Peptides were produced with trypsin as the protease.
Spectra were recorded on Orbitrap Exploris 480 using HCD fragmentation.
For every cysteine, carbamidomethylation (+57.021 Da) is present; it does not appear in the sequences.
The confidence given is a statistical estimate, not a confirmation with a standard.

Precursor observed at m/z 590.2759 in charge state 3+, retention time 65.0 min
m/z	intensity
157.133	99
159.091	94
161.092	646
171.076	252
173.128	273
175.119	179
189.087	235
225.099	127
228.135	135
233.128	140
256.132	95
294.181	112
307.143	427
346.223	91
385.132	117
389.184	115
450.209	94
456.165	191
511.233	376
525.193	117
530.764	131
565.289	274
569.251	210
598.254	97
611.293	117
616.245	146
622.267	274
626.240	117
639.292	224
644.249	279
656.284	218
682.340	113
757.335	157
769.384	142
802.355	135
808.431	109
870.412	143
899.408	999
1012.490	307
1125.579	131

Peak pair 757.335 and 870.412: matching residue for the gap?
Observed difference: 113.077. Matching residue: leucine or isoleucine (L/I). Residue mass: 113.084.

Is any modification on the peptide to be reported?
The answer is no.

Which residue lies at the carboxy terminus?
Lysine [K].

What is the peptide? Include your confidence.
TSACSHILPYQGFCK
Assignment confidence: 99%

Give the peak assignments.
307.143 = y2, 511.233 = y4, 639.292 = y5, 802.355 = y6, 899.408 = y7, 450.209 = y7++, 1012.490 = y8, 1125.579 = y9, 189.087 = b2, 644.249 = b6, 757.335 = b7, 870.412 = b8, 622.267 = y5-NH3, 171.076 = b2-H2O, 626.240 = b6-H2O, 161.092 = a2, 225.099 = internal SH, 385.132 = internal CSH, 389.184 = internal PYQ, 456.165 = internal ACSH

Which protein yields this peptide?
Uncharacterized protein (Rmet_3222, Q1LID2), residues 26 to 40.

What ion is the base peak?
The identity of the m/z 899.408 peak is y7: the last 7 residues (PYQGFCK), charge 1+.